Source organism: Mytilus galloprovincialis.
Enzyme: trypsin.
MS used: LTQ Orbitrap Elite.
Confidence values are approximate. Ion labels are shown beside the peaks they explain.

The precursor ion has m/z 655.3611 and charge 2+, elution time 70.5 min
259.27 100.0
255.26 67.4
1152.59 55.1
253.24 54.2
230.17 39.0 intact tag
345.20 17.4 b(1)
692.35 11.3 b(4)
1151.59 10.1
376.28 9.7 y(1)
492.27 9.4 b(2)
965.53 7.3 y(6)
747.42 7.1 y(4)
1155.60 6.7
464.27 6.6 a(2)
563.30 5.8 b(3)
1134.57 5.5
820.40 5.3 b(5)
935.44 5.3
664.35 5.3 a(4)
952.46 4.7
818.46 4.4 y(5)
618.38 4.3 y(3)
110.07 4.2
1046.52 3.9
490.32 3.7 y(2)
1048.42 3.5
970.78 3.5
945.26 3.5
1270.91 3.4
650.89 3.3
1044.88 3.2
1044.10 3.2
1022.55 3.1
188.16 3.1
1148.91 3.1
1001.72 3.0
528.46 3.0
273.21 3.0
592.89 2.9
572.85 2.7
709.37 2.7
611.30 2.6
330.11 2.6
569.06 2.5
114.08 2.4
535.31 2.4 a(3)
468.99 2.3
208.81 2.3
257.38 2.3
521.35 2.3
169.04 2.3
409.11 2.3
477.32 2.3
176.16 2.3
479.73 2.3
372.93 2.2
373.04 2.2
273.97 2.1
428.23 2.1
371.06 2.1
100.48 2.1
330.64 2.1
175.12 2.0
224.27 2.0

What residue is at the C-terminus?
Residue: lysine (K).

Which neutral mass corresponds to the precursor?
1308.708 Da, which is the difference m/z − 1.00728 multiplied by 2.

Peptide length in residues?
7 residues.

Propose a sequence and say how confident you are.
[+229.1629]-DFAEQNK[+229.1629]
Reliability: 0.99

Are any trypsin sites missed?
Missed cleavages: none.

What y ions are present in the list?
y1, y2, y3, y4, y5 and y6.

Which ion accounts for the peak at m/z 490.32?
The annotation at m/z 490.32 is y(2), which stands for the last 2 residues (NK), charge 1+.